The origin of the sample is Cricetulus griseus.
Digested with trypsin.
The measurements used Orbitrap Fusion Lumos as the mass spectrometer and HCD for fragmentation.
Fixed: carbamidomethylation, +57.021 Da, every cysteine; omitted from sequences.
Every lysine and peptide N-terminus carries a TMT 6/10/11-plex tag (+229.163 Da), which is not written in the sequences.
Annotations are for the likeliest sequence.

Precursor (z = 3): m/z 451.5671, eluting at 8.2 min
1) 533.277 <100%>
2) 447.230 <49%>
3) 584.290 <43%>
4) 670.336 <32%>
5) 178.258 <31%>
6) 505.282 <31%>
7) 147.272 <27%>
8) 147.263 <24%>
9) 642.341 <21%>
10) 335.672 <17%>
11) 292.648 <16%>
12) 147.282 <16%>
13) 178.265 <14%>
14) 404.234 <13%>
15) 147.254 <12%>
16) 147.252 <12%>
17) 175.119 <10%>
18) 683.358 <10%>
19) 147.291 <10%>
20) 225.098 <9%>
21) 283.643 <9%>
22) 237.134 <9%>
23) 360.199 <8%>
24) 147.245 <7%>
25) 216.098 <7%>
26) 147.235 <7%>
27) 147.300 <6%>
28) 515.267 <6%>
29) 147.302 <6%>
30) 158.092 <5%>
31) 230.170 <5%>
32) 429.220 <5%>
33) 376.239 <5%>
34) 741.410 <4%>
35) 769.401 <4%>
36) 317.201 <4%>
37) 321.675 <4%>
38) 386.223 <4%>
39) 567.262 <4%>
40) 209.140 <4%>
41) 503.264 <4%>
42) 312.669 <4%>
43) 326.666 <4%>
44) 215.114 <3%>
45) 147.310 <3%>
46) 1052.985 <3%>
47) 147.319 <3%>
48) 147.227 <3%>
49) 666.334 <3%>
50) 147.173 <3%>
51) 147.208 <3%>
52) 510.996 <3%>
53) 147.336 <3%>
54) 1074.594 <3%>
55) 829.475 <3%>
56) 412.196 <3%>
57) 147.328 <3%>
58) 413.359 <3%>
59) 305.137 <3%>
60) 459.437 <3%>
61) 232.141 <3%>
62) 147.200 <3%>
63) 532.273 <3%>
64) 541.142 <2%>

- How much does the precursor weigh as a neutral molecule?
  The calculation (m/z − 1.00728) × 3 returns 1351.679 Da.

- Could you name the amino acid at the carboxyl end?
  Residue: arginine (R).

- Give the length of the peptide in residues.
  It contains 10 residues.

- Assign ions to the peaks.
  y1 175.119, y2 232.141, y3 360.199, y4 447.230, y5 584.290, y5++ 292.648, y6 683.358, b1 317.201, b2 404.234, b3 533.277, b4 670.336, b4++ 335.672, b5 769.401, y1-NH3 158.092, y2-NH3 215.114, y4-H2O 429.220, y5-NH3 567.262, y5-H2O++ 283.643, y6-NH3 666.334, b2-H2O 386.223, b3-H2O 515.267, b4-H2O++ 326.666, a2 376.239, a3 505.282, a4 642.341, a5 741.410, internal HV-CO 209.140, internal SQ 216.098, internal HS 225.098, internal HV 237.134, whole tag 230.170

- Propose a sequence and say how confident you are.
  1. SSEHVHSQGR | 0.99